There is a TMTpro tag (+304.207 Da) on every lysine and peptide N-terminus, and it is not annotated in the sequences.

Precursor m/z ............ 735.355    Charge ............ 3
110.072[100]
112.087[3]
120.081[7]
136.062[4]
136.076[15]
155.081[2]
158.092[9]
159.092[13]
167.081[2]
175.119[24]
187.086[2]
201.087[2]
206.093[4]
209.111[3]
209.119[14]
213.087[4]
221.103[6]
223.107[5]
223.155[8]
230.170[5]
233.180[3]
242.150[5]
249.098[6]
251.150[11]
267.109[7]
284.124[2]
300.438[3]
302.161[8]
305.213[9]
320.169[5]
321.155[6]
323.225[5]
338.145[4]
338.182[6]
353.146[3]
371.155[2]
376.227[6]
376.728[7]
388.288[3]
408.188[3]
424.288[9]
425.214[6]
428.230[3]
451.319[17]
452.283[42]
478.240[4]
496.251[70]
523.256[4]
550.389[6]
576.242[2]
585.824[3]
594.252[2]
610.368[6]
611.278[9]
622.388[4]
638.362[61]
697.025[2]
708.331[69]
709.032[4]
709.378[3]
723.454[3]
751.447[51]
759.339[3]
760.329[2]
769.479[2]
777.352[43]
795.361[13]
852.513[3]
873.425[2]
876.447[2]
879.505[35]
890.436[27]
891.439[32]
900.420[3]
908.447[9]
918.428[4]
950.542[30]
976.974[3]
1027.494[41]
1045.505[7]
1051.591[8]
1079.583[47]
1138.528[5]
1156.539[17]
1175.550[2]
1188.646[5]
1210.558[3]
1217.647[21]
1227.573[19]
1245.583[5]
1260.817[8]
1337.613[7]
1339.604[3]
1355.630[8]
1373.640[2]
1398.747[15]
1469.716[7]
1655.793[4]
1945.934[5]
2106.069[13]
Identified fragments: 175.12 y1 +R, 338.18 y2 +Y, 425.21 y3 +S, 496.25 y4 +A, 611.28 y5 +D, 708.33 y6 +P, 452.28 b1 +F, 638.36 b2 +W, 751.45 b3 +L, 879.51 b4 +Q, 950.54 b5 +A, 1079.58 b6 +E, 158.09 y1-NH3, 320.17 y2-H2O, 321.16 y2-NH3, 408.19 y3-NH3, 478.24 y4-H2O, 594.25 y5-NH3, 777.35 y7-H3PO4, 1027.49 y9-H3PO4, 1156.54 y10-H3PO4, 1227.57 y11-H3PO4, 1355.63 y12-H3PO4, 1398.75 b9-H3PO4, 424.29 a1, 610.37 a2, 723.45 a3, 1051.59 a6, 201.09 int AE, 213.09 int PD, 223.16 int HL-CO, 242.15 int LQ, 249.10 int EH-H2O, 251.15 int HL, 267.11 int EH, 284.12 int PDA, 338.15 int AEH, 371.16 int PDAS, 428.23 int WLQ, 110.07 imm(H), 112.09 imm(R-NH3), 120.08 imm(F), 136.08 imm(Y), 159.09 imm(W), 305.21 intact tag
Assignment: FWLQAEHLS(+79.97)PDASYR
How sure: 0.99
PTMs: phosphorylation on S9
Elemental formula: C92[13C]7H144N23[15N]2O30P
Monoisotopic mass: 2203.0424 Da
Intensity explained: 72%
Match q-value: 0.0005
Neutral mass: 2203.043 Da
Residues the ladder does not order: H7-S9

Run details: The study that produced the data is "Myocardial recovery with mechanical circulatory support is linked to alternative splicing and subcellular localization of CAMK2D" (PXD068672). The sample material stems from Homo sapiens. Conditions of this sample: material: left ventricular myocardium. The protein sample was treated with trypsin for digestion. Tandem mass spectra were obtained on Q Exactive HF-X. These are deconvoluted peaks, so an ion of higher charge, the precursor included, can appear at its 1+ m/z.